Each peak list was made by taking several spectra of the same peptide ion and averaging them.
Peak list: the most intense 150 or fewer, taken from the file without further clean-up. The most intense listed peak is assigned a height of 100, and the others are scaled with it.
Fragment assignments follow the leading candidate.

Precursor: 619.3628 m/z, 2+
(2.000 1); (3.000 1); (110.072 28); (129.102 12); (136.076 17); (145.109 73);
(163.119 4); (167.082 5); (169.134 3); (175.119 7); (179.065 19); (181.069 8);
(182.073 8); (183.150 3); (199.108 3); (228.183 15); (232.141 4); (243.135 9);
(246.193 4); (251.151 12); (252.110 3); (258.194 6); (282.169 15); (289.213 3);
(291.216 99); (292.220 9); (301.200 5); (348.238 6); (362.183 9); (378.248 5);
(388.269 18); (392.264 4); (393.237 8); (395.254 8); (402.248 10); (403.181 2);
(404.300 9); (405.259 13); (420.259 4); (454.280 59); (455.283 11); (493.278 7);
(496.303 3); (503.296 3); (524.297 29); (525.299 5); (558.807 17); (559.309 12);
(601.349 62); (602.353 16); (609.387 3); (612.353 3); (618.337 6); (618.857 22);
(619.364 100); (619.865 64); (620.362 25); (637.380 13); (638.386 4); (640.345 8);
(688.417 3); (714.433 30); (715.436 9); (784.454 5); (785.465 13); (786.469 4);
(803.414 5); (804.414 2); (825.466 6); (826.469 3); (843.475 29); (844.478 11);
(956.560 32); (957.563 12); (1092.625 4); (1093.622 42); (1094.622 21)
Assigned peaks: 291.216 -> y1 | 454.280 -> y2 | 601.349 -> y3 | 714.433 -> y4 | 843.475 -> y5 | 956.560 -> y6 | 282.169 -> b1 | 395.254 -> b2 | 524.297 -> b3 | 637.380 -> b4 | 784.454 -> b5 | 825.466 -> y5-H2O | 496.303 -> a3 | 609.387 -> a4 | 619.364 -> prec 2+ | 243.135 -> int(LE) | 110.072 -> immonium H | 136.076 -> immonium Y | 145.109 -> tag ion | 292.220 -> y1 M+1 | 455.283 -> y2 M+1 | 525.299 -> b3 M+1 | 602.353 -> y3 M+1 | 619.865 -> prec 2+ M+1 | 620.362 -> prec 2+ M+2 | 638.386 -> b4 M+1 | 715.436 -> y4 M+1 | 826.469 -> y5-H2O M+1 | 844.478 -> y5 M+1 | 957.563 -> y6 M+1
Possible identities: {"[iTRAQ4plex]-HLEIFYK[iTRAQ4plex]": "near certain"}
Modified residues: an iTRAQ 4-plex tag on the N-terminus and an iTRAQ 4-plex tag on K7
Molecular formula: C55[13C]6H92N12[15N]2O13
Intensity explained: 67%
Source protein: Glycophorin-binding protein 130 (GBP130, Q8I6U8)
Taxon: Plasmodium falciparum
Order not shown by the fragments: none

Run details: Sample organism: Plasmodium falciparum. Fragmentation = HCD.